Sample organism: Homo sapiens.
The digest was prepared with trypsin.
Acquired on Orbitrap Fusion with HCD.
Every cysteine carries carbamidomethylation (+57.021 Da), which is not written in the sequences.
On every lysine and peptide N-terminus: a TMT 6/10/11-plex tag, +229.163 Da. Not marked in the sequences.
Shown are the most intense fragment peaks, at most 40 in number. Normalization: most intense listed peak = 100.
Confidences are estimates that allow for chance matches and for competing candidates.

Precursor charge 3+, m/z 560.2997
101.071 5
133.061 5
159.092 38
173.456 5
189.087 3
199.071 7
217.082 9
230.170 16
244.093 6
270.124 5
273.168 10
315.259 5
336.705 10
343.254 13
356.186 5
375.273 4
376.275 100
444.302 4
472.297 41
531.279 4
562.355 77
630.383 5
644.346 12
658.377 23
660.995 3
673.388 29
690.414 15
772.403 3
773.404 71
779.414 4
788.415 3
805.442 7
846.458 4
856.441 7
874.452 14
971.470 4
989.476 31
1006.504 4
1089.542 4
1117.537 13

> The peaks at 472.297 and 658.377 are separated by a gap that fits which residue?
That is a gap of 186.080, so it matches tryptophan (W) (residue mass 186.079).

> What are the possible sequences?
IEWDTDQWK (confidence 0.99)

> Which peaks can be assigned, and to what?
| m/z | ion |
|---|---|
| 376.275 | y_1 |
| 562.355 | y_2 |
| 773.404 | b_4 |
| 472.297 | b_2 |
| 159.092 | W immonium |
| 989.476 | b_6 |
| 673.388 | y_3-NH3 |
| 658.377 | b_3 |
| 230.170 | tag ion |
| 690.414 | y_3 |
| 874.452 | b_5 |
| 1117.537 | b_7 |
| 343.254 | b_1 |
| 273.168 | y_2-NH3++ |
| 217.082 | int(DT) |
| 805.442 | y_4 |
| 856.441 | b_5-H2O |
| 199.071 | int(DT-H2O) |
| 244.093 | int(DQ) |
| 630.383 | a_3 |
| 315.259 | a_1 |
| 101.071 | Q immonium |
| 1089.542 | a_7 |
| 444.302 | a_2 |
| 971.470 | b_6-H2O |
| 846.458 | a_5 |
| 788.415 | y_4-NH3 |
| 189.087 | int(DT-CO) |

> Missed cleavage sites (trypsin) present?
No.

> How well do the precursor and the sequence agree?
The deviation from the calculated m/z of 560.2995 is +0.3 ppm.